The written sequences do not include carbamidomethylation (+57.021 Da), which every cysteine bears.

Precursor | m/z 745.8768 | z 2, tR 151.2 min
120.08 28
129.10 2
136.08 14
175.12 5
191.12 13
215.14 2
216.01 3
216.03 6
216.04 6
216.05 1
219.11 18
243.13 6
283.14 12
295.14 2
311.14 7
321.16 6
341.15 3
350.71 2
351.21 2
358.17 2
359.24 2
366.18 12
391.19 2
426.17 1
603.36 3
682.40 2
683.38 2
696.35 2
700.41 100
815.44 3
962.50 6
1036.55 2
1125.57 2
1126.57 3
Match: AFFYFDPPFAIR - 0.99
Modified residues: none; Chemical formula: C77H99N15O16; Precursor mass error: -0.3 ppm; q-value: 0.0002; Precursor neutral mass: 1489.739 Da; Order taken from the database: A1-F2, P8-F9, A10-I11
Ion assignments: [(120.08, "imm. F"), (136.08, "imm. Y"), (175.12, "y1"), (191.12, "a2"), (219.11, "b2"), (283.14, "int FY-28"), (295.14, "int FF"), (311.14, "int FY"), (350.71, "y6^2"), (359.24, "y3"), (366.18, "b3"), (426.17, "int YFD"), (603.36, "y5"), (683.38, "y6-17"), (700.41, "y6"), (815.44, "y7"), (962.50, "y8"), (1125.57, "y9"), (1126.57, "y9+i")]

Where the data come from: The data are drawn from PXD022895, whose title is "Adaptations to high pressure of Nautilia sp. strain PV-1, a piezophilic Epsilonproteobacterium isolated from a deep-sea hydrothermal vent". The analysed material came from Nautilia sp. PV-1. Sample conditions: strain: PV-1; material: cells; genome: NZ_CP026530. enzyme=trypsin. Spectrometer: Q Exactive HF.